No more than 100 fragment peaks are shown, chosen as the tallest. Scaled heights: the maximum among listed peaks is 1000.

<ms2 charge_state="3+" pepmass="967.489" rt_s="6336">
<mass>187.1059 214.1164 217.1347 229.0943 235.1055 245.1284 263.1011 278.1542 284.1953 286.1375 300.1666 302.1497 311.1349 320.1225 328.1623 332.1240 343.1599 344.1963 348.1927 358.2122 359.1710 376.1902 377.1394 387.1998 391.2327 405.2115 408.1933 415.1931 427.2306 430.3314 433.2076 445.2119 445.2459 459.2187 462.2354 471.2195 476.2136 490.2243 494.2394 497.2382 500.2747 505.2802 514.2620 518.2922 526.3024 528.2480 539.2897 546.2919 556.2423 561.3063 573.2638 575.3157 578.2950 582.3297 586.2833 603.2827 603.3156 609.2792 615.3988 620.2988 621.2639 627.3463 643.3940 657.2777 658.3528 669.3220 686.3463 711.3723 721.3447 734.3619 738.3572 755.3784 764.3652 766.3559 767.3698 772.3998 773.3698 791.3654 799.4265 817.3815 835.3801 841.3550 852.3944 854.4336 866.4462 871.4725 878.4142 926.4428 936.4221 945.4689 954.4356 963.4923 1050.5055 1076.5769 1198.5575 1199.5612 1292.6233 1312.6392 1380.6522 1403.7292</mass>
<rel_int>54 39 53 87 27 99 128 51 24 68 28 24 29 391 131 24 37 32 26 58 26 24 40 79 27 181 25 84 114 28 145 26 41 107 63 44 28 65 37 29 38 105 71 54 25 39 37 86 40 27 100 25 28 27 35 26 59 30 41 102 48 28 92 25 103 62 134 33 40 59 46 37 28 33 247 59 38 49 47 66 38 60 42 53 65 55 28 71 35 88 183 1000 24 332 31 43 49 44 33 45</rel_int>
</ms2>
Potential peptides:
- FDGILGMGYPFISVNNVLPVFDNLMK, 0.99
Elemental formula: C136H206N30O36S2; Share of listed intensity explained: 73%; Backbone bonds with an ion: 18 of 25; Source protein: Cathepsin D (Ctsd, A6HY44); Protein's organism: Rattus norvegicus; Measured neutral mass: 2899.445 Da; Stretches of unproven order: F1-D2, P10-F11, I12-V14, N15-V17, M25-K26
Matched peaks:
  187.1059 internal SV
  214.1164 internal VN
  217.1347 internal PF-CO
  229.0943 internal NN
  235.1055 a2
  245.1284 internal PF
  263.1011 b2
  278.1542 y2
  284.1953 internal GIL
  286.1375 internal DGI
  302.1497 y5-NH3^2
  320.1225 b3
  328.1623 internal VNN
  343.1599 internal DNL
  344.1963 internal PVF
  348.1927 internal FIS
  358.2122 internal PFI
  359.1710 internal NLM
  391.2327 y3
  405.2115 a4
  408.1933 internal YPF
  415.1931 b4-H2O
  427.2306 internal VNNV
  433.2076 b4
  445.2459 internal PFIS
  459.2187 internal PVFD
  476.2136 internal VFDN
  490.2243 internal FDNL
  505.2802 y4
  518.2922 a5
  546.2919 b5
  573.2638 internal PVFDN
  575.3157 a6
  603.2827 y5-NH3
  603.3156 b6
  620.2988 y5
  658.3528 internal PFISVN
  686.3463 internal PVFDNL
  734.3619 b7
  767.3698 y6
  773.3698 b8-H2O
  791.3654 b8
  866.4462 y7
  926.4428 a9
  936.4221 b9-H2O
  945.4689 y8-H2O
  954.4356 b9
  963.4923 y8
  1076.5769 y9
  1198.5575 b11
  1199.5612 b11 iso1
  1380.6522 b13-H2O
  1403.7292 y12

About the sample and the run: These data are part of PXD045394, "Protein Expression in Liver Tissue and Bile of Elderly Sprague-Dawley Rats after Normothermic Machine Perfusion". The sample originates from Rattus norvegicus. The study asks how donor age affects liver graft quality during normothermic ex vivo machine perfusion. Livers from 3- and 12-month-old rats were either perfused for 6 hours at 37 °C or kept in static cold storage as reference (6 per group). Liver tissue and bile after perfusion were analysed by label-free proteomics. Experimental condition: strain: Sprague-Dawley; material: liver tissue. Digest: trypsin. Instrument for these spectra: impact II.